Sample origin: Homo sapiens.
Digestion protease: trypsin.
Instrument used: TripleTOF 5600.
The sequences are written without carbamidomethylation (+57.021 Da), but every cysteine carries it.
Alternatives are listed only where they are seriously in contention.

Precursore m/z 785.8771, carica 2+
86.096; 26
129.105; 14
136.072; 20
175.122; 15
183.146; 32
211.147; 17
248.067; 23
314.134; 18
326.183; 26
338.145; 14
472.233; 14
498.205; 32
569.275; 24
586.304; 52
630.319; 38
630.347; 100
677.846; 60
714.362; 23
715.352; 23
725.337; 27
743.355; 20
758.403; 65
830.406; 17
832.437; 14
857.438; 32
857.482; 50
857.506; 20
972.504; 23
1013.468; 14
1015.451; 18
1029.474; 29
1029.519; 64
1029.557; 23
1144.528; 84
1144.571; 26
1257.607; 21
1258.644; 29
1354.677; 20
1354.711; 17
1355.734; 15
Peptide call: TDPLDGDVQPATWR (99%)
Molecular formula: C68H103N19O24
Monoisotopic mass: 1569.7423 Da
Error: -1.7 ppm
Backbone bonds with an ion: 9 of 13
Species: Homo sapiens
Assigned peaks: 630.347 (y5), 1144.528 (y10), 758.403 (y6), 1029.519 (y9), 677.846 (y12++), 857.482 (y7), 86.096 (immonium L/I), 972.504 (y8), 1257.607 (y11), 1354.677 (y12), 314.134 (b3), 211.147 (int. PL), 175.122 (y1)